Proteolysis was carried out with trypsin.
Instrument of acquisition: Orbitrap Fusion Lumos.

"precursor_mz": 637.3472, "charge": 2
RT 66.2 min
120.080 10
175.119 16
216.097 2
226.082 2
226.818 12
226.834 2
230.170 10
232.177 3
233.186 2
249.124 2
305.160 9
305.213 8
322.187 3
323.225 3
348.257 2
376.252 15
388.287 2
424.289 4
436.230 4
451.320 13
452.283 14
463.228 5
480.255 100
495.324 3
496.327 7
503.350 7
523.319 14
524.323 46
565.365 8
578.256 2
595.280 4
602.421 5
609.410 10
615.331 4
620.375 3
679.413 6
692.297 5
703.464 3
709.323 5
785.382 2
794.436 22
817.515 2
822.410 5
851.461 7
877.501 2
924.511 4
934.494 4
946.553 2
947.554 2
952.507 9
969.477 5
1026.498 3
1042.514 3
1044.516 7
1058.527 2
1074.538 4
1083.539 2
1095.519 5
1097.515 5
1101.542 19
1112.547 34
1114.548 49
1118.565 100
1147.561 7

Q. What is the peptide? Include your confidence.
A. (tmtpro)-FLNDGTFR (confidence 0.99)

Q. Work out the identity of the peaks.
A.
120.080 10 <imm F>
175.119 16 <y1>
216.097 2 <unknown>
226.082 2 <unknown>
226.818 12 <unknown>
226.834 2 <unknown>
230.170 10 <unknown>
232.177 3 <unknown>
233.186 2 <unknown>
249.124 2 <unknown>
305.160 9 <y2-17>
305.213 8 <whole tag>
322.187 3 <y2>
323.225 3 <unknown>
348.257 2 <unknown>
376.252 15 <unknown>
388.287 2 <unknown>
424.289 4 <a1>
436.230 4 <unknown>
451.320 13 <unknown>
452.283 14 <b1>
463.228 5 <y4-17>
480.255 100 <y4>
495.324 3 <unknown>
496.327 7 <unknown>
503.350 7 <unknown>
523.319 14 <unknown>
524.323 46 <unknown>
565.365 8 <b2>
578.256 2 <y5-17>
595.280 4 <y5>
602.421 5 <unknown>
609.410 10 <unknown>
615.331 4 <unknown>
620.375 3 <unknown>
679.413 6 <b3>
692.297 5 <y6-17>
703.464 3 <unknown>
709.323 5 <y6>
785.382 2 <unknown>
794.436 22 <b4>
817.515 2 <unknown>
822.410 5 <y7>
851.461 7 <b5>
877.501 2 <unknown>
924.511 4 <a6>
934.494 4 <b6-18>
946.553 2 <unknown>
947.554 2 <unknown>
952.507 9 <b6>
969.477 5 <unknown>
1026.498 3 <unknown>
1042.514 3 <unknown>
1044.516 7 <unknown>
1058.527 2 <unknown>
1074.538 4 <unknown>
1083.539 2 <unknown>
1095.519 5 <unknown>
1097.515 5 <unknown>
1101.542 19 <unknown>
1112.547 34 <unknown>
1114.548 49 <unknown>
1118.565 100 <unknown>
1147.561 7 <unknown>

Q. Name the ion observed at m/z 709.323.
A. The identity of the m/z 709.323 peak is y6: the last 6 residues (NDGTFR), charge 1+.

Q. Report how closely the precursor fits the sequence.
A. Theoretical m/z 637.3466; mass error +0.9 ppm.

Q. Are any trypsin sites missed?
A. No site was missed.